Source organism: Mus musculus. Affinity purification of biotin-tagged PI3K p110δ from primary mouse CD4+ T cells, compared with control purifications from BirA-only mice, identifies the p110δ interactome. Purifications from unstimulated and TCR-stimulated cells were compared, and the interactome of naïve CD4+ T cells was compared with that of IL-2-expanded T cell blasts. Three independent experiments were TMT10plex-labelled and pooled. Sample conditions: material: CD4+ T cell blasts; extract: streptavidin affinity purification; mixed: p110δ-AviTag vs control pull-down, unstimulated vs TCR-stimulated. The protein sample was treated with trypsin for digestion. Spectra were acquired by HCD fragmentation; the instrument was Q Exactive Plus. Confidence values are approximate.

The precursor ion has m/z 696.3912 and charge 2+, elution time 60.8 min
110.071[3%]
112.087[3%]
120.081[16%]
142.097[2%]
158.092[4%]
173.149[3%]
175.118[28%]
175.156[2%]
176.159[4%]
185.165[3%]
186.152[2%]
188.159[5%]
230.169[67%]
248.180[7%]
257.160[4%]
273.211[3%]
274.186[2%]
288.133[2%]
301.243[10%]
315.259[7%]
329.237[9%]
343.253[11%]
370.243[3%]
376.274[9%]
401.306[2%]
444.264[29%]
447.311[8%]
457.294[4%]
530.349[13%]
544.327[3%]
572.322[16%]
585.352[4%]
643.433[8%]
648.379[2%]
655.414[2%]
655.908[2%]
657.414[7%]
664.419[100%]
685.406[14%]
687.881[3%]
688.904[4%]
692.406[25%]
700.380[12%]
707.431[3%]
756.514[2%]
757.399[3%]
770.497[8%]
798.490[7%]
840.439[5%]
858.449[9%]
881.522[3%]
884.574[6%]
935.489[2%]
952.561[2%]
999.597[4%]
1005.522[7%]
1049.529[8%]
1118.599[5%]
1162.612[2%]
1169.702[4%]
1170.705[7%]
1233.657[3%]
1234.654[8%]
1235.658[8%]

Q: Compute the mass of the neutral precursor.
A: Neutral mass = 2 × (m/z − 1.00728) = 1390.768 Da.

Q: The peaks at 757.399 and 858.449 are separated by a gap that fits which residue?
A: The gap amounts to 101.050; the matching residue is threonine (T) at residue mass 101.048.

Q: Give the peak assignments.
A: y1 at 175.12; y2 at 274.19; y6 at 692.41; y8 at 935.49; y9 at 1049.53; b1 at 343.25; b2 at 457.29; b3 at 585.35; b4 at 700.38; b5 at 757.40; b6 at 858.45; b7 at 1005.52; b8 at 1118.60; y1-NH3 at 158.09; y2-NH3 at 257.16; y3-NH3 at 370.24; b6-H2O at 840.44; a1 at 315.26; precursor-NH3^2 at 687.88; Imm-R-NH3 at 112.09; Imm-F at 120.08; intact tag at 230.17

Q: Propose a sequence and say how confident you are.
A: [TMT6plex]-INQDGTFLVR
Confidence: almost certain, 99%

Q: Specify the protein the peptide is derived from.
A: Lymphocyte cytosolic protein 2 (Lcp2, Q60787), residues 439 to 448; it is shared, with other genes numbering 1.

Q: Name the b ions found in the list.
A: b1, b2, b3, b4, b5, b6, b7 and b8.

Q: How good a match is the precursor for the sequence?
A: The error is -6.7 ppm relative to the theoretical m/z of 696.3959.

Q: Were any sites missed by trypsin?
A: Missed sites: 0.